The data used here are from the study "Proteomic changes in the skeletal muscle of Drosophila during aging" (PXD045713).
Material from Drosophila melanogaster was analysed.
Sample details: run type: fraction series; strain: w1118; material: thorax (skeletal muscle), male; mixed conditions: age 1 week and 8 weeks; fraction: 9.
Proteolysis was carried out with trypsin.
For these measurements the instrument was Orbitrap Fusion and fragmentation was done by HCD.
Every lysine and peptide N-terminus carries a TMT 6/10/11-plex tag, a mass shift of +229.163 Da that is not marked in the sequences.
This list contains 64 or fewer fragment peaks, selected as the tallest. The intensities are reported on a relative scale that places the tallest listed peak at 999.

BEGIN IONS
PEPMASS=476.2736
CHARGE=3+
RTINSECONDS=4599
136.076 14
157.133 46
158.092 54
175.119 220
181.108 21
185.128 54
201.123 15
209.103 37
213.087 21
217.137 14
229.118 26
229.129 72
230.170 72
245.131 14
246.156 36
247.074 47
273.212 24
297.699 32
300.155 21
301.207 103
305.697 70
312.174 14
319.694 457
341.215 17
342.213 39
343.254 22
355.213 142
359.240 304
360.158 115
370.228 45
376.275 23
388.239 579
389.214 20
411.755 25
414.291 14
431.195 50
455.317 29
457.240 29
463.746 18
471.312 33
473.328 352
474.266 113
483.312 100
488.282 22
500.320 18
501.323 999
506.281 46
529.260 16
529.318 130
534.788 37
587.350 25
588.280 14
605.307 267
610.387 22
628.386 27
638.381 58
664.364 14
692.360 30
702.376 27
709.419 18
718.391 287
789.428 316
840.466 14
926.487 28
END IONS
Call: ASIHALMDLAR - very strong
Modifications: only the fixed ones; Molecular formula: C59[13C]4H108N17[15N]O17S; Precursor mass error: +1.7 ppm; Cleavages seen: 10 of 10; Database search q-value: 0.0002
Fragment ions:
175.119,y1
246.156,y2
359.240,y3
474.266,y4
605.307,y5
718.391,y6
789.428,y7
926.487,y8
463.746,y8^2+
301.207,b1
388.239,b2
501.323,b3
638.381,b4
319.694,b4^2+
709.419,b5
355.213,b5^2+
411.755,b6^2+
534.788,b8^2+
158.092,y1-NH3
229.129,y2-NH3
342.213,y3-NH3
457.240,y4-NH3
588.280,y5-NH3
370.228,b2-H2O
483.312,b3-H2O
273.212,a1
473.328,a3
610.387,a4
157.133,int AL-CO
181.108,int HA-CO
185.128,int AL
201.123,int SI
209.103,int HA
217.137,int LM-CO
229.118,int DL
245.131,int LM
247.074,int MD
300.155,int DLA
360.158,int LMD
431.195,int ALMD
230.170,tag ion